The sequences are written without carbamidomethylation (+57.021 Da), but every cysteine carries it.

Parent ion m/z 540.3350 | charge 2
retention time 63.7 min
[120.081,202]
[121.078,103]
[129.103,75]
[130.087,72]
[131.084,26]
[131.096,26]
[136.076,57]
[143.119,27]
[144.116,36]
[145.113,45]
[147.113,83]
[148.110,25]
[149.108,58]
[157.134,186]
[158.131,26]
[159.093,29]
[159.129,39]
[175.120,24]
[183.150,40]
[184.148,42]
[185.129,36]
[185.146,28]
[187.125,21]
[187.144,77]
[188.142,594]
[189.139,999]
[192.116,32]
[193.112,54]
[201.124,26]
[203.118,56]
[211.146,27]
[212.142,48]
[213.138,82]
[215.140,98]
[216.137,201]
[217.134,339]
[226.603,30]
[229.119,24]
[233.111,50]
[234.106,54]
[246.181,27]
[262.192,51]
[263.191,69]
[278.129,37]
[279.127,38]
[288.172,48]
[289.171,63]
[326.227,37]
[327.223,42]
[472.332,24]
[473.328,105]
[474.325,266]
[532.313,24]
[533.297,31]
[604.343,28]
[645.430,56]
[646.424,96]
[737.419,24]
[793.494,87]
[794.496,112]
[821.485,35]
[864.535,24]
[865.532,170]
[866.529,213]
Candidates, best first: unidentified

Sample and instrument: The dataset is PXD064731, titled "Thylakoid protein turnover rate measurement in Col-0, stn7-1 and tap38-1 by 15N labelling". Species: Arabidopsis thaliana. Protease used: trypsin. The fragmentation method was HCD, and the measurements were made on Orbitrap Exploris 240.